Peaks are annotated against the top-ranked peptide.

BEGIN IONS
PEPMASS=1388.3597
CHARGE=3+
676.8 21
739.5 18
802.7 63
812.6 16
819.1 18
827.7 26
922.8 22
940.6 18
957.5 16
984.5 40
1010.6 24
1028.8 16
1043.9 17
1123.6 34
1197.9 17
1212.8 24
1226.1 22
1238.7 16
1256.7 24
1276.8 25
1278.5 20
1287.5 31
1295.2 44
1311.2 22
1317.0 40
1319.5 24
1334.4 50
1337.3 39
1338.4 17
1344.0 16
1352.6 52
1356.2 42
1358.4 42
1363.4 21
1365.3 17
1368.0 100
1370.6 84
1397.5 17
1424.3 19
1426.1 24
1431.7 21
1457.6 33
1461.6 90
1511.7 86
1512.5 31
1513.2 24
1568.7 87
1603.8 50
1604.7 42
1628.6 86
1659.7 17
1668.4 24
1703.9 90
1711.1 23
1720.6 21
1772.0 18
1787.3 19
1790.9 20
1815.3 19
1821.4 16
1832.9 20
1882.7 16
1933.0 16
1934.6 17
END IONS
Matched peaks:
y11(2+) 676.8
y16(2+) or b9-17 940.6
b9 957.5
b19(2+) 984.5
y23(2+) 1319.5
y11 1352.6
b26(2+) 1370.6
b27-18(2+) 1397.5
y25(2+) 1426.1
y27(2+) 1511.7
y28(2+) 1568.7
y29(2+) 1603.8
y30(2+) 1668.4
y31(2+) 1703.9
y34(2+) 1882.7
y35(2+) 1933.0
Assignment: QGLTDNQAEAITAVITEVLNDSLEN(+0.98)VAQSFVSKPEM(+15.99)QR (prob. 0.30) or QGLTDNQAEAITAVITEVLN(+0.98)DSLENVAQSFVSKPEM(+15.99)QR (prob. 0.30) or QGLTDNQAEAITAVITEVLNDSLENVAQSFVSKPEM(+15.99)Q(+0.98)R (prob. 0.10) or QGLTDNQAEAITAVITEVLNDSLENVAQ(+0.98)SFVSKPEM(+15.99)QR (prob. 0.05)
The doubt is over which residue is modified.
Precursor neutral mass: 4162.057 Da

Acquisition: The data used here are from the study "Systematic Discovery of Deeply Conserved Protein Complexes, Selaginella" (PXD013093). Origin (species): Selaginella moellendorffii. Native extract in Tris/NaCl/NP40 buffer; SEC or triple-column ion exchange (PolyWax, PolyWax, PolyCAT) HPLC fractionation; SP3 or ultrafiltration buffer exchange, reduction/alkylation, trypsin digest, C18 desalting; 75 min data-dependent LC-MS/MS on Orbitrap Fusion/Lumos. Proteolysis was carried out with trypsin. Instrument: Orbitrap Fusion Lumos. Fragment m/z values are accurate only to about 0.5.